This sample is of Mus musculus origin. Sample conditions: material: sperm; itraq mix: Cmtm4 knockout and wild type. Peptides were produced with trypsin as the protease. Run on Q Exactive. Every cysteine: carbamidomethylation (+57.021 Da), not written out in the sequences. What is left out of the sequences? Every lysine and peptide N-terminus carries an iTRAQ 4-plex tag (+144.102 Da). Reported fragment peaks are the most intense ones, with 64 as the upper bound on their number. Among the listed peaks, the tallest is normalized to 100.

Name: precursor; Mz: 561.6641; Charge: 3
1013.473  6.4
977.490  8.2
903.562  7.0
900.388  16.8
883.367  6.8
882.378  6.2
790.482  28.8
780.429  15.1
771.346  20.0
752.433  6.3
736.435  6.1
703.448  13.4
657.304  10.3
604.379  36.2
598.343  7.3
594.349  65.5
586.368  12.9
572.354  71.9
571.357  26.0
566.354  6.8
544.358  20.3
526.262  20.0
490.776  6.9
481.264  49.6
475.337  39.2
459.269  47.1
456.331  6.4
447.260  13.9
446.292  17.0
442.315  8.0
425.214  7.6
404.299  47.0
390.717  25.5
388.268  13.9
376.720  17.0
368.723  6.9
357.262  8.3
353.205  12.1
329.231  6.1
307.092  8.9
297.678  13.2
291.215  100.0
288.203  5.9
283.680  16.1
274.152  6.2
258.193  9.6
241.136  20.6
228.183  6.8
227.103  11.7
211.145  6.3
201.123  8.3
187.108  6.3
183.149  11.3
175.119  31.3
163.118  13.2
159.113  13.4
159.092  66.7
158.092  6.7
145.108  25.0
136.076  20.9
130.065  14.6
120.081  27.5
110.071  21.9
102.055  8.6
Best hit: AHQLWLSVEALK
How sure: almost certain
Also possible: none close
Chemical formula: C73[13C]6H127N19[15N]2O19 | Monoisotopic mass: 1681.9759 Da | Mass error: -3.2 ppm | Cleavages seen: 10 of 11 | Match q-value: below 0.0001 | Taxon: Mus musculus | Precursor neutral mass: 1681.970 Da | Order taken from the database: A1-H2
Labelled peaks: 102.055 [immonium E] | 110.071 [immonium H] | 145.108 [tag ion] | 159.092 [immonium W] | 159.113 [internal SV-CO] | 187.108 [internal SV] | 201.123 [internal LS] | 241.136 [b3^2+] | 291.215 [y1] | 297.678 [b4^2+] | 353.205 [b2] | 390.717 [b5^2+] | 404.299 [y2] | 447.260 [b6^2+] | 475.337 [y3] | 481.264 [b3] | 490.776 [b7^2+] | 566.354 [a4] | 586.368 [y4-H2O] | 594.349 [b4] | 604.379 [y4] | 703.448 [y5] | 752.433 [a5] | 780.429 [b5] | 790.482 [y6] | 903.562 [y7]